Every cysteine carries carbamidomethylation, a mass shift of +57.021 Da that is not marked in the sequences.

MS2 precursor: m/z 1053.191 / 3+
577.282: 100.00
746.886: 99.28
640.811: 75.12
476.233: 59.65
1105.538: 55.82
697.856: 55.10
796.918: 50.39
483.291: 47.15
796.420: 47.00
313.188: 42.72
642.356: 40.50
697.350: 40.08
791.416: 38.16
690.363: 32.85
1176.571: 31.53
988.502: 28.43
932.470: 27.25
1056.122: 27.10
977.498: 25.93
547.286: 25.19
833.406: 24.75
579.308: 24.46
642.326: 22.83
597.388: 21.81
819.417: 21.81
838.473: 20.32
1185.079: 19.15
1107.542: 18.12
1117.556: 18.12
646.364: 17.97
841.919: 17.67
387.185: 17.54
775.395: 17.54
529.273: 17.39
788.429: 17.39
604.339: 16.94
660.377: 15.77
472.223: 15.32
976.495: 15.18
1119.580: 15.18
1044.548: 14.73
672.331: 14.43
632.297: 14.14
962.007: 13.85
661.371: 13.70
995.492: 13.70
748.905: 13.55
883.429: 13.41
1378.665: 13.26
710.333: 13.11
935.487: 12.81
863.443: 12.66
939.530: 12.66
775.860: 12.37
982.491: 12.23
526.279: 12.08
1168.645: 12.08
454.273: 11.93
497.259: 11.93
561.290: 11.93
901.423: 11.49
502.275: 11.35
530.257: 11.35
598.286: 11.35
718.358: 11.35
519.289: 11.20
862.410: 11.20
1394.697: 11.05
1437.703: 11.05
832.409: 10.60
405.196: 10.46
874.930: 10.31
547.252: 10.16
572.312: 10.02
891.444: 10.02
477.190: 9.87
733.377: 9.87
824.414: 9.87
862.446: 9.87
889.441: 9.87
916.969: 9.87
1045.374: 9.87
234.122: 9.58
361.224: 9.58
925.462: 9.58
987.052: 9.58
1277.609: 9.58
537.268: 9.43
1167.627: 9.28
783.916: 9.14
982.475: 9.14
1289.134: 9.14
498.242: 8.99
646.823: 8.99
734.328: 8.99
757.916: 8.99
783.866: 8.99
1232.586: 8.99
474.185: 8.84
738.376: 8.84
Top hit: VVNFSIDGGVEYLVVMGTTAENATLTAEEK (secure, 99%)
Mods: none; Molecular formula: C138H221N33O49S; Calculated mass: 3156.5537 Da; Explained intensity: 35%; Cleavages seen: 22 of 29; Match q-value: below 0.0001; Order not fixed by the main ion series: V1-N3, F4-S5, Y12-V14, E28-K30
Annotated peaks: y3+ (405.196), y4+ (476.233), y5+ (577.282), y6+ (690.363), y7+ (791.416), y8+ (862.446), y9+ (976.495), y10+ (1105.538), y11+ (1176.571), y12+ (1277.609), y13+ (1378.665), y14++ (718.358), y15++ (783.866), y16++ (833.406), b3+ (313.188), b5+ (547.286), b6+ (660.377), b7+ (775.395), b8+ (832.409), b9+ (889.441), b10+ (988.502), b11+ (1117.556), y3-H2O+ (387.185), y16-H2O++ (824.414), b5-H2O+ (529.273), b5-NH3+ (530.257), b6-H2O+ (642.356), a5+ (519.289)

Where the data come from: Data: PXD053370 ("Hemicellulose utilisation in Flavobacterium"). Sample organism: Flavobacterium sp. F52. Experimental condition: strain: DSM2064 (UW101); material: whole cells; medium: minimal A medium with xyloglucan. Enzyme: trypsin. These spectra were measured on Orbitrap Fusion.